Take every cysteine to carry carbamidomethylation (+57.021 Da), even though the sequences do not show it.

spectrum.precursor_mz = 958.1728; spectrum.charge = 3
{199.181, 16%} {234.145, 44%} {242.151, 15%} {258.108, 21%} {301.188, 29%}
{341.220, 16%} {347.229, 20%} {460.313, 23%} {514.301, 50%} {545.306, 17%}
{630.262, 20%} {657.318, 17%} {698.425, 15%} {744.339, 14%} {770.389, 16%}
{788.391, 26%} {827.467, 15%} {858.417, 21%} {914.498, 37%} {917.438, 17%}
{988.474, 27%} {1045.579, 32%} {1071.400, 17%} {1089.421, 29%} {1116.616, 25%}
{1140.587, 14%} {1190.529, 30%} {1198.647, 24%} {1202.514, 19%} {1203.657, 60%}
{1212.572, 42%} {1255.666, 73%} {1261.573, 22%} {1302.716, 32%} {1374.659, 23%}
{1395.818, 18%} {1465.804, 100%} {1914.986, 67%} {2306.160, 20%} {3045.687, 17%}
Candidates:
  LFASVAEFADGWLPIGGGGLSEALPELR 90%
Modified residues: none; Formula: C133H202N32O39; Theoretical neutral mass: 2871.4807 Da; Bonds covered: 7 of 27; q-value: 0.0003; Protein's organism: Streptomyces rimosus; Neutral mass: 2871.497 Da; Residues the ladder does not order: L1-L13, P14-I15, G17-L20, A23-L24, P25-R28
Annotated peaks: 514.301 is y4, 698.425 is y6, 827.467 is y7, 914.498 is y8, 1198.647 is y12, 1255.666 is y13, 1465.804 is y15

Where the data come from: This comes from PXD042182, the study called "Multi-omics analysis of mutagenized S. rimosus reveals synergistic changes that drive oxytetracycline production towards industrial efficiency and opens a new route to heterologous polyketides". The origin of the sample is Streptomyces rimosus subsp. rimosus. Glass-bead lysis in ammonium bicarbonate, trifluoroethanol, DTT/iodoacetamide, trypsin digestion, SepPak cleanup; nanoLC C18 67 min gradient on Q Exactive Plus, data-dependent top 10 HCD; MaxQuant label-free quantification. The sample: material: cells. The digest was prepared with trypsin. Processing: isotope clusters collapsed and converted to charge 1; other peaks left as measured.